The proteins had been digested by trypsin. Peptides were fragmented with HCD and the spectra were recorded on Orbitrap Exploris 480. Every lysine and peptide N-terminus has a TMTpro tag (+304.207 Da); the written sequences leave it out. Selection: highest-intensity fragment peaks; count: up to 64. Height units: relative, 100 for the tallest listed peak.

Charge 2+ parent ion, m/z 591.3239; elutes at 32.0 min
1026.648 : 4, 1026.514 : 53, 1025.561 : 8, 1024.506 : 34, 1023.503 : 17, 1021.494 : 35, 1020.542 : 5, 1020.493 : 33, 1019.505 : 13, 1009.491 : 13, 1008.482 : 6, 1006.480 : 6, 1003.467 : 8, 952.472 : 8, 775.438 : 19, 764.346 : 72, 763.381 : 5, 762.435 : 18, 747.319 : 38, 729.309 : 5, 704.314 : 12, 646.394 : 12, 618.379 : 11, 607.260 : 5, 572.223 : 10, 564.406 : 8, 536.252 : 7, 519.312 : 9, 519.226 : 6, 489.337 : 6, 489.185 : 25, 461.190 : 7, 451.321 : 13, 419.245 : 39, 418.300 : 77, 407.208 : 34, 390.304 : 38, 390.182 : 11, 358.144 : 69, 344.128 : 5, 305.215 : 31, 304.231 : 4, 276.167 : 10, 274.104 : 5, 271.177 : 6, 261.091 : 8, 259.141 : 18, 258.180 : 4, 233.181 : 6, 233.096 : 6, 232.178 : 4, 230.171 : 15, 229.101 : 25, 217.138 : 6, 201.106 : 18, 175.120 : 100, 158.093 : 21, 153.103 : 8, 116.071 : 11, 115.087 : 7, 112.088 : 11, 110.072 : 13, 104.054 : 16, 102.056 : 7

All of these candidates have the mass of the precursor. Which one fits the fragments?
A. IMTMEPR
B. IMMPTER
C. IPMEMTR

C, sequence IPMEMTR.

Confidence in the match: confident
Peak identities:
- 102.056: immonium E
- 104.054: immonium M
- 112.088: immonium R-NH3
- 158.093: y_1-NH3
- 175.120: y_1
- 201.106: int PM-CO
- 229.101: int PM
- 233.096: int MT
- 259.141: y_2-NH3
- 261.091: int ME
- 276.167: y_2
- 305.215: tag ion
- 358.144: int PME
- 390.182: y_3-NH3
- 390.304: a_1
- 407.208: y_3
- 418.300: b_1
- 489.185: int PMEM
- 519.226: y_4-NH3
- 536.252: y_4
- 646.394: b_3
- 747.319: y_6-NH3
- 764.346: y_6
- 775.438: b_4